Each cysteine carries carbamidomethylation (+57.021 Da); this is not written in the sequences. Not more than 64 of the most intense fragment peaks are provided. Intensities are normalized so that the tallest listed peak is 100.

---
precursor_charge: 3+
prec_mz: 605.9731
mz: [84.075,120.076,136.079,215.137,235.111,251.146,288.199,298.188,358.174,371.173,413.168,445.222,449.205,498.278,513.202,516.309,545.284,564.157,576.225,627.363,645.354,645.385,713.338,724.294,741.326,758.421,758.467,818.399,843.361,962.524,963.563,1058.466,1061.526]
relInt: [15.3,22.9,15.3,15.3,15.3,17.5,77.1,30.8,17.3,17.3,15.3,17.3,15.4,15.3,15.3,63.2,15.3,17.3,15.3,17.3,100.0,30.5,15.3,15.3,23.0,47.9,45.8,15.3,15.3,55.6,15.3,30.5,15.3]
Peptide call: FSLDDYLGFLELDLR, probability 0.90
Modified residues: none; Elemental formula: C85H126N18O26; Calculated mass: 1814.9091 Da; Error: -6.4 ppm; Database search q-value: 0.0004; From protein: Myoferlin (MYOF, Q9NZM1); Protein positions: 1893-1907; Measured neutral mass: 1814.897 Da
Annotation:
| m/z | ion |
|---|---|
| 288.199 | y2 |
| 516.309 | y4 |
| 645.354 | y5 |
| 758.421 | y6 |
| 962.524 | y8 |
| 235.111 | b2 |
| 1058.466 | b9 |
| 136.079 | imm Y |

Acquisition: The origin of the sample is Homo sapiens. Deep one-shot shotgun proteome profiling of an adult human dermal fibroblast cell line using a two-meter monolithic silica C18 capillary column without prefractionation. Triplicate measurements were merged to build a customised protein database for a project on iPS cells. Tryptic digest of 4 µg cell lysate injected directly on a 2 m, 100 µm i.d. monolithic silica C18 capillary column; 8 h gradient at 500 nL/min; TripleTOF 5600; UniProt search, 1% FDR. The protease used was trypsin. Analysis was carried out on TripleTOF 5600.